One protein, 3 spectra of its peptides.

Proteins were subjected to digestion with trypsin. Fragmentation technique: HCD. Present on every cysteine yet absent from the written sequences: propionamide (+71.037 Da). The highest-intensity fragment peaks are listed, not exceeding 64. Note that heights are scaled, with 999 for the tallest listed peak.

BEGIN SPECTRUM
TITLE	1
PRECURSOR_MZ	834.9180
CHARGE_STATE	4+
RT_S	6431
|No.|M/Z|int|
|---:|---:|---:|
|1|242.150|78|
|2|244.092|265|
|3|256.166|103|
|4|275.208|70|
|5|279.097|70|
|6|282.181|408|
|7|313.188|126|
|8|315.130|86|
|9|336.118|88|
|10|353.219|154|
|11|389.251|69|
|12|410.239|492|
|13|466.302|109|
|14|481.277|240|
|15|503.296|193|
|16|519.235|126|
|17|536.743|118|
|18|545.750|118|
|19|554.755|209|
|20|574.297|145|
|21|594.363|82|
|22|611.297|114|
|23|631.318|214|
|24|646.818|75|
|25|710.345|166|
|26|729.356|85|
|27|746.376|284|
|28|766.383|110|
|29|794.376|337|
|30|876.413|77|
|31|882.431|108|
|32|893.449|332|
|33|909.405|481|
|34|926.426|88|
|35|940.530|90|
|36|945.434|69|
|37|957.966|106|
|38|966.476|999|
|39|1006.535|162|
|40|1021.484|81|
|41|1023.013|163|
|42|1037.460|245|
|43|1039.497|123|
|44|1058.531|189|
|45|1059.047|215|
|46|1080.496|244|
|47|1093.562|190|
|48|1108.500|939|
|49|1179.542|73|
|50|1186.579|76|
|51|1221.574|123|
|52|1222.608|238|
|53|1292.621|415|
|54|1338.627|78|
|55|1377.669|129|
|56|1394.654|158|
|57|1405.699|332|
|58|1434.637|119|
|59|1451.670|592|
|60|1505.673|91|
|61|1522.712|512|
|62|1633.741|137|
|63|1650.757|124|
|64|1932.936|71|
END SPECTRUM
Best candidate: GRGTTTGYDQAIALPALQAGGDESLFNENNKK
Confidence: 0.99
Annotated peaks: y2 (275.208), y3 (389.251), y4 (503.296), y6 (746.376), y7 (893.449), y8 (1006.535), y9 (1093.562), y10 (1222.608), y12 (1394.654), y13 (1451.670), y14 (1522.712), y15 (1650.757), y16++ (882.431), y18++ (966.476), y19++ (1023.013), y20++ (1058.531), b6 (574.297), b7 (631.318), b8 (794.376), b9 (909.405), b10 (1037.460), b10++ (519.235), b11 (1108.500), b11++ (554.755), b12 (1221.574), b12++ (611.297), b13 (1292.621), b13++ (646.818), b14 (1405.699), y6-NH3 (729.356), y7-NH3 (876.413), y13-NH3 (1434.637), y14-NH3 (1505.673), y15-NH3 (1633.741), y18-NH3++ (957.966), b11-H2O++ (545.750), a8 (766.383), internal-LQ (242.150), internal-DQ (244.092), internal-AIA (256.166), internal-YD (279.097), internal-ALP (282.181), internal-QAI (313.188), internal-DQA (315.130), internal-GYD (336.118), internal-ALPA (353.219), internal-PALQ (410.239), internal-PALQA (481.277)

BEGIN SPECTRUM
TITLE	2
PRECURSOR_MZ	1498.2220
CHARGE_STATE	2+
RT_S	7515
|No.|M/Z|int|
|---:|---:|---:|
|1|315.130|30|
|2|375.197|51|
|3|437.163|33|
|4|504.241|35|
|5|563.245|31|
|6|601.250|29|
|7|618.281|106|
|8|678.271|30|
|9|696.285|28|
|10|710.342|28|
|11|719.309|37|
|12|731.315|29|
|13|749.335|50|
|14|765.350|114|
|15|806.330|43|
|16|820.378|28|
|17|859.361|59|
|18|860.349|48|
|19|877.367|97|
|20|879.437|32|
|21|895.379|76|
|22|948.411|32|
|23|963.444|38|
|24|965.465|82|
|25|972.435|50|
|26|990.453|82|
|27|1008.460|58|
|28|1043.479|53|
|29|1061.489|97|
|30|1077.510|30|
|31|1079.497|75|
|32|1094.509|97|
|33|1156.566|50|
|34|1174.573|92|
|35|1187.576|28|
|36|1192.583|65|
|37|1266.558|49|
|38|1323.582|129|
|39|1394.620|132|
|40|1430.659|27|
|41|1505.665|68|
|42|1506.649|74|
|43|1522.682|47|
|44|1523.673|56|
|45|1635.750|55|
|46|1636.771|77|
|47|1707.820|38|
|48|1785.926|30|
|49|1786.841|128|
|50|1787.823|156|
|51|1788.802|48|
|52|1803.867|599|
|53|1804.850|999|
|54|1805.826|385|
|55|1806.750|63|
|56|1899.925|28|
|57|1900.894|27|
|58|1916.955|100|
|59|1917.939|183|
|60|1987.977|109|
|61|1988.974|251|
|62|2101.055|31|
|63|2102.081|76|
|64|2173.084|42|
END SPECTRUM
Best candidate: GTTTGYDQAIALPALQAGGDESLFNENNK
Confidence: 0.99
Annotated peaks: y3 (375.197), y4 (504.241), y5 (618.281), y6 (765.350), y8 (965.465), y9 (1094.509), y11 (1266.558), y12 (1323.582), y13 (1394.620), y14 (1522.682), y15 (1635.750), y17 (1803.867), y18 (1916.955), y19 (1987.977), y20 (2101.055), b7 (696.285), b9 (895.379), b10 (1008.460), b11 (1079.497), b12 (1192.583), y5-NH3 (601.250), y14-NH3 (1505.665), y17-NH3 (1786.841), y18-NH3 (1899.925), b6-H2O (563.245), b7-H2O (678.271), b8-H2O (806.330), b9-H2O (877.367), b10-H2O (990.453), b11-H2O (1061.489), b12-H2O (1174.573), internal-DQA (315.130), internal-TGYD (437.163), y14 M+1 (1523.673), y19 M+1 (1988.974)

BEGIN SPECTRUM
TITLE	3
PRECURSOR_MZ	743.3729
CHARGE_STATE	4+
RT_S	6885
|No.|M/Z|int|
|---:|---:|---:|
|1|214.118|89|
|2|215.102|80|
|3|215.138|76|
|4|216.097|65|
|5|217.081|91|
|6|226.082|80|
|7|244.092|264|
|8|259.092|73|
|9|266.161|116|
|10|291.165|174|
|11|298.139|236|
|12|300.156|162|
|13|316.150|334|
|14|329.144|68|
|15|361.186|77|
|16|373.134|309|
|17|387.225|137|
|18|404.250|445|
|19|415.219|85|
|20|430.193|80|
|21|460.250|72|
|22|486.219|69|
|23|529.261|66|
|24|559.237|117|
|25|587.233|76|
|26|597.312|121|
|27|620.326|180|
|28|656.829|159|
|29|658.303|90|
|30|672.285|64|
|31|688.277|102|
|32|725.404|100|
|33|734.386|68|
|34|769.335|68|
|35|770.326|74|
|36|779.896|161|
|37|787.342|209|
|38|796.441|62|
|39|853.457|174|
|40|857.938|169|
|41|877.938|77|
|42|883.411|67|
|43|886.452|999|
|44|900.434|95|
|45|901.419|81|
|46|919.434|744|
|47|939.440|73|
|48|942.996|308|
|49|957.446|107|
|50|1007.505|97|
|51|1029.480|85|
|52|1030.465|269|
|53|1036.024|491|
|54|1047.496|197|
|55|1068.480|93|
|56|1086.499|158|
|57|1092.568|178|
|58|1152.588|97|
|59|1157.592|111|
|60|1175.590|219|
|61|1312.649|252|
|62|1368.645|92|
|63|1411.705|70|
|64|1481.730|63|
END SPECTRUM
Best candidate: VTDVNEELGEIGGVFVHKQPSDTDLGSK
Confidence: 0.99
Annotated peaks: y3 (291.165), y4 (404.250), y6 (620.326), y9 (919.434), y10 (1047.496), y11 (1175.590), y12 (1312.649), y12++ (656.829), y13 (1411.705), y14++ (779.896), y16++ (857.938), y17++ (886.452), y18++ (942.996), y19++ (1007.505), y20++ (1036.024), y21++ (1092.568), b3 (316.150), b4 (415.219), b5 (529.261), b6 (658.303), b7 (787.342), b8 (900.434), b9 (957.446), b10 (1086.499), y4-NH3 (387.225), y9-H2O (901.419), y10-H2O (1029.480), y10-NH3 (1030.465), y11-H2O (1157.592), y17-NH3++ (877.938), b3-H2O (298.139), b7-H2O (769.335), b7-NH3 (770.326), b8-NH3 (883.411), b9-H2O (939.440), b10-H2O (1068.480), internal-VN (214.118), internal-DV (215.102), internal-NE-CO (216.097), internal-TD (217.081), internal-NE-H2O (226.082), internal-NE (244.092), internal-EE (259.092), internal-HK (266.161), internal-ELG (300.156), internal-DVN (329.144), internal-GGVF (361.186), internal-NEE (373.134), internal-TDVN (430.193), internal-NEEL (486.219)

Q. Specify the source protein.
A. Uncharacterized protein (PANT1444_LOCUS10839, A0A7S0EMT2, Phaeocystis antarctica).

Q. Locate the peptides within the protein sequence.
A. GRGTTTGYDQAIALPALQAGGDESLFNENNKK (238-269), GTTTGYDQAIALPALQAGGDESLFNENNK (240-268), VTDVNEELGEIGGVFVHKQPSDTDLGSK (281-308).

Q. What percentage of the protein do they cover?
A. 60 of 324 residues, which is 19%.